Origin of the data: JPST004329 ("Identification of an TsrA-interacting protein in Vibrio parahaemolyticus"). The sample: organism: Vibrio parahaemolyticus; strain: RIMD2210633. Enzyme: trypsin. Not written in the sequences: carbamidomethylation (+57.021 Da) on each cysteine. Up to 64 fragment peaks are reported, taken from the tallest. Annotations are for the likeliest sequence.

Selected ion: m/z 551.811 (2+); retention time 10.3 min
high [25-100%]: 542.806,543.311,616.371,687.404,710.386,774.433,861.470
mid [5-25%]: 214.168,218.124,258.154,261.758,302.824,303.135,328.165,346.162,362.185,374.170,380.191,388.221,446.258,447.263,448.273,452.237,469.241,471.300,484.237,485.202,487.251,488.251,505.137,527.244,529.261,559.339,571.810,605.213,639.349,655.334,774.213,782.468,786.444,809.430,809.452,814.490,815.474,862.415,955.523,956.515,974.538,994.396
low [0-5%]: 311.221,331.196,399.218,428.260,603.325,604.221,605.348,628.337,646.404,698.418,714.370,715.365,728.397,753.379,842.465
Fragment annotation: y4 at 446.258 | y5 at 559.339 | y6 at 616.371 | y7 at 687.404 | y8 at 774.433 | y9 at 861.470 | y10 at 974.538 | b5 at 487.251 | b8 at 728.397 | b10 at 956.515 | b5-H2O at 469.241 | b6-NH3 at 527.244 | b7-H2O at 639.349 | b8-H2O at 710.386 | b9-H2O at 809.452 | prec-H2O^2+ at 542.806 | prec-H2O^2+ isotope at 543.311
Ranking:
- QISSAGIAVEK, probability 99%
Modifications: none
Molecular formula: C47H83N13O17
Calculated mass: 1101.6030 Da
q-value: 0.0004
Precursor neutral mass: 1101.607 Da
Residues whose order the peaks leave open: V9-E10